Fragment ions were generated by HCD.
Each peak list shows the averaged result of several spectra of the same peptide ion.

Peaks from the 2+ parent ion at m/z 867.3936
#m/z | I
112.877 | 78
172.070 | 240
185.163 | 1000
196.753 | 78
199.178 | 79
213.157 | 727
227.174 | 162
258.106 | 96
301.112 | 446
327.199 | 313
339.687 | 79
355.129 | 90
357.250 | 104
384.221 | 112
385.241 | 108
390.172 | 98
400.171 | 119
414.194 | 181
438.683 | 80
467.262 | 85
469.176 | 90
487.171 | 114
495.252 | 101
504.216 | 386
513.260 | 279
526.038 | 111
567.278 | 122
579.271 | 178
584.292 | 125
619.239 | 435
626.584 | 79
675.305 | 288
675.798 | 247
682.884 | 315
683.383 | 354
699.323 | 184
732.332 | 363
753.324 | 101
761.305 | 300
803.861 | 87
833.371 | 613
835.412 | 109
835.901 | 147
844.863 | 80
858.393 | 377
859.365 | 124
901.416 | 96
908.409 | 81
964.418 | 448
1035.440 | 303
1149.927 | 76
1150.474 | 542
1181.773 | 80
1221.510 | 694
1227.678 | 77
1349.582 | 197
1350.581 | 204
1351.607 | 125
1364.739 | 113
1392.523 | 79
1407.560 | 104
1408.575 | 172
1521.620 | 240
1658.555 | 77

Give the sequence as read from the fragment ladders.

Precursor neutral mass is 1732.773 Da (m/z 867.3936, charge state 2+).

y ions read from the C-terminal end; the starting point is water plus a proton (19.018):
y? 390.172: +371.154 = a gap (residues unknown)
y? 504.216: +114.044 = a mass that would fit N, or G + G
y? 619.239: +115.023 = D
y? 732.332: +113.093 = L/I
y? 833.371: +101.039 = T
y? 964.418: +131.047 = M
y? 1035.440: +71.022 = A
y? 1150.474: +115.034 = D
y? 1221.510: +71.036 = A
y? 1407.560: +186.050 = tentatively A + D, or E + G, order unknown
y? 1521.620: +114.060 = N
Gap from the last y ion to MH+: 212.16 = tentatively L/I + V, order unknown

b series from the N-terminal end, starting value H+ (1.007):
b2 213.157: +212.150 = tentatively L/I + V, order unknown
b3 327.199: +114.042 = N
b4 384.221: +57.022 = G
b5 513.260: +129.039 = E
b6 584.292: +71.032 = A
b7 699.323: +115.031 = D
b9 901.416: +202.093 = tentatively A + M, or C + V, or T + T, order unknown

So far the sequence reads {212.150}NGEADAMTLD{114.044}{371.154}, with masses in place of the unread parts. L stands for leucine or isoleucine, which have the same mass.

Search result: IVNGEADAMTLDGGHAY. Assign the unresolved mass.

Gap 212.150 -> IV (212.152)
Gap 114.044 -> GG (114.043)
Gap 371.154 -> HAY (371.159)
The whole peptide comes to 1732.773 Da, against 1732.773 measured.

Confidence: 0.99
Peaks accounted for: {"NG internal": 172.07, "a2": 185.16, "b2": 213.16, "GEA internal": 258.11, "NGE internal": 301.11, "b3": 327.20, "b4": 384.22, "y3": 390.17, "b5-H2O": 495.25, "y5": 504.22, "b5": 513.26, "b6-NH3": 567.28, "b6": 584.29, "y6": 619.24, "y13 2+": 675.80, "b7": 699.32, "y7": 732.33, "b8-NH3": 753.32, "y15 2+": 761.31, "y8": 833.37, "p-H2O 2+": 858.39, "b9": 901.42, "y9": 964.42, "y10": 1035.44, "y11": 1150.47, "y12": 1221.51, "y13": 1350.58, "y13 iso1": 1351.61, "y14": 1407.56, "y14 iso1": 1408.58, "y15": 1521.62}